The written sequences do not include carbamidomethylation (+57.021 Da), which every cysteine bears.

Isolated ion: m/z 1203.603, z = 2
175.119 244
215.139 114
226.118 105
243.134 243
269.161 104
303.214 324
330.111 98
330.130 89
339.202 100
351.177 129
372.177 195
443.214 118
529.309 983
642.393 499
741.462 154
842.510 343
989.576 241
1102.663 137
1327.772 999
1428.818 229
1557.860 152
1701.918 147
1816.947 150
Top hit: IEEAM[+15.9949]DGSETPQLFTVLPEKR (99%)
Mods: oxidation on M5
Theoretical neutral mass: 2405.1784 Da
Protein: Splicing factor 3B subunit 2 (SF3B2, Q13435)
Residues: 771-791
What each peak is: 175.119: y1; 215.139: a2; 226.118: PQ internal; 243.134: b2; 303.214: y2; 330.130: EEA internal; 339.202: PQL internal; 372.177: b3; 443.214: b4; 529.309: y4; 642.393: y5; 741.462: y6; 842.510: y7; 989.576: y8; 1102.663: y9; 1327.772: y11; 1428.818: y12; 1557.860: y13; 1701.918: y15; 1816.947: y16

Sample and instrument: Sample: Homo sapiens. Experimental condition: clinical group: histologically normal; time: fetal; material: ovary; extract: basic reversed-phase peptide fractionation; method: basic reversed-phase fractionation, LTQ Orbitrap Elite; fraction: 12. For digestion, trypsin was used. For these spectra the fragmentation method was HCD.